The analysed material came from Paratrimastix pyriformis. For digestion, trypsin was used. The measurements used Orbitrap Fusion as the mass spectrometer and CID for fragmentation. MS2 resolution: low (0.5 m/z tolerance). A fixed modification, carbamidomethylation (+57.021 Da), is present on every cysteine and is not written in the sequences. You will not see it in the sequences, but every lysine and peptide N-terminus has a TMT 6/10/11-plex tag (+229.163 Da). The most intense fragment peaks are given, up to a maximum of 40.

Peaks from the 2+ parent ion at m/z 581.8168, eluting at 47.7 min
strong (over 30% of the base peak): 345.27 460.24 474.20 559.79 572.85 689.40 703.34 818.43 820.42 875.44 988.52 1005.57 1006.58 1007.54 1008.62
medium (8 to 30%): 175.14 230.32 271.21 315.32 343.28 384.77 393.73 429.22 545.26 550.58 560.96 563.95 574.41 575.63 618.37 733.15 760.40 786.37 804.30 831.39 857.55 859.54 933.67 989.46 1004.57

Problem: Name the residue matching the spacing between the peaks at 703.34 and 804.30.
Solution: A gap of 100.96 fits threonine (T), residue mass 101.05.

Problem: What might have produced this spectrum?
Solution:
- DEAGTTALR, probability 0.99

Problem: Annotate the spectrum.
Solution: {"175.14": "y1", "271.21": "y2-NH3", "345.27": "b1 or y7++", "460.24": "y4", "474.20": "b2", "545.26": "b3", "572.85": "precursor-H2O++", "618.37": "y6", "689.40": "y7", "703.34": "b5", "786.37": "b6-H2O", "804.30": "b6", "818.43": "y8", "875.44": "b7", "988.52": "b8", "989.46": "b8 M+1"}